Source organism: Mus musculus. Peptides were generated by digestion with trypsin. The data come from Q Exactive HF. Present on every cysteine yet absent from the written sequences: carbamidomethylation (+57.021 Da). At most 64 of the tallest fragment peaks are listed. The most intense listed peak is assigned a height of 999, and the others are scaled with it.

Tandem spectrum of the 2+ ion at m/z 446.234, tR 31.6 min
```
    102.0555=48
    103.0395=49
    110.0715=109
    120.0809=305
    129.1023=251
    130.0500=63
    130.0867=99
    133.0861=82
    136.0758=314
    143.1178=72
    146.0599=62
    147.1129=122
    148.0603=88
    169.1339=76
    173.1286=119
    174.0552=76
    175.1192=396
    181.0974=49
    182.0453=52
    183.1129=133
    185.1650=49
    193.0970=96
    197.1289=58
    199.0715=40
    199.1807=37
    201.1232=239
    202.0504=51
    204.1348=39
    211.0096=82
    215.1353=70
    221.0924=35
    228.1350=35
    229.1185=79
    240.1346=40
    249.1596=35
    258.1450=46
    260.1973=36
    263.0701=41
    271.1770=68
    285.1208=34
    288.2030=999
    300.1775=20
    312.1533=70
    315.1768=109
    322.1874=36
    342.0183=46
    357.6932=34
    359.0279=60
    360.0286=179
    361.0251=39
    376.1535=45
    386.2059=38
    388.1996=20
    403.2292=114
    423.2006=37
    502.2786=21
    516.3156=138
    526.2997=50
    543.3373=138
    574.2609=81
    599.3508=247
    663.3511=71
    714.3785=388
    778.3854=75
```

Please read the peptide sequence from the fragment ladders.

Precursor m/z = 446.234, charge = 2+, neutral mass = 890.453 Da.

y series, read from the C-terminus, starting from water plus a proton (19.018):
y1 175.1192: +156.1014 = R
y2 288.2030: +113.0838 = L/I
y3 403.2292: +115.0262 = D
y4 516.3156: +113.0864 = L/I
y5 663.3511: +147.0355 = M(+15.99)
From the last y ion up to MH+: 228.11 = maybe D + L/I, or E + V, or M + P; order not shown

b fragments, read from the N-terminus, starting with one proton (1.007):
b2 229.1185: +228.1112 = maybe D + L/I, or E + V, or M + P; order not shown
b3 376.1535: +147.0350 = M(+15.99)

These steps get as far as <228.1112>M[+15.9949]LDLR, leaving the gaps open. Leu and Ile weigh the same, so both are written L.

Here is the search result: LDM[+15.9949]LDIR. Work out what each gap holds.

Gap 228.1112 -> LD (228.111)
Calculated mass 890.453 Da; observed 890.453 Da.

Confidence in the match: 0.99
What each peak is: {"y1": 175.1192, "y2": 288.2030, "y3": 403.2292, "y4": 516.3156, "y5": 663.3511, "b2": 229.1185, "b3": 376.1535, "y2-NH3": 271.1770, "y3-NH3": 386.2059, "y5-CH4SO": 599.3508, "y6-CH4SO": 714.3785, "b3-CH4SO": 312.1533, "a2": 201.1232}